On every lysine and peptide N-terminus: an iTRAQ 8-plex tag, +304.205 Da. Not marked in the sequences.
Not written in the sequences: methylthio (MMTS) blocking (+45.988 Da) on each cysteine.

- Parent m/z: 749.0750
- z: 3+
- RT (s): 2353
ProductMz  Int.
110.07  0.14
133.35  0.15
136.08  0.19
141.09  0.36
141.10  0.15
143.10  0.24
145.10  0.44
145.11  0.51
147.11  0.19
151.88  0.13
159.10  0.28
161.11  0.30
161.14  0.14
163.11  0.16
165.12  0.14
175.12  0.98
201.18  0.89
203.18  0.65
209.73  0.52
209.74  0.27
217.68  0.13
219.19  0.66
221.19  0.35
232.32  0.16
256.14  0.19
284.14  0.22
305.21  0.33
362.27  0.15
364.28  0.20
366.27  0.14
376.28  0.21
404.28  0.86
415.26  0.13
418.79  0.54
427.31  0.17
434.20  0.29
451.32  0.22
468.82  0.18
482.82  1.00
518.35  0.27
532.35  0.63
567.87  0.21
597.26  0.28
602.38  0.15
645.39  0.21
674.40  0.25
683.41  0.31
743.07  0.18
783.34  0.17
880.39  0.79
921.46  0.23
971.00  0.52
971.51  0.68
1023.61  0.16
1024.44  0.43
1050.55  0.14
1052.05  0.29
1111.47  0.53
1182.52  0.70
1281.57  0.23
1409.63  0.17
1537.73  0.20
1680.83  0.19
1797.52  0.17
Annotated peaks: y1+ +R 175.12 | y4+ +GSD 434.20 | y5+ +Y 597.26 | y6+ +W 783.34 | y7+ +P 880.39 | y9+ +GS 1024.44 | y10+ +S 1111.47 | y11+ +A 1182.52 | y12+ +V 1281.57 | y13+ +Q 1409.63 | y14++ +K 921.46 | b1+ +V 404.28 | b2++ +K 418.79 | b3++ +Q 482.82 | b4++ +V 532.35 | b5++ +A 567.87 | b8++ +SGS 683.41 | b6-H2O++ 602.38 | b8-H2O++ 674.40 | a1+ 376.28 | prec-H2O+++ 743.07 | internal PW-CO 256.14 | internal PW 284.14 | immonium Y 136.08 | tag ion 305.21
Interpretation: VKQVASGSPWYGSDR
Estimated confidence: very strong
Share of listed intensity explained: 48%
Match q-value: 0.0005
Measured neutral mass: 2244.203 Da

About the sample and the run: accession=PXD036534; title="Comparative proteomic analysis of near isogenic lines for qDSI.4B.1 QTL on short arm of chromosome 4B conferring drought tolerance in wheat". Sample species: Triticum aestivum. Experimental condition: strain: near-isogenic line pair qDSI.4B.1-8; material: flag leaf; time: 7 days after anthesis; fraction: 8. The peptides come from proteins digested with trypsin. Instrument for these spectra: Q Exactive HF.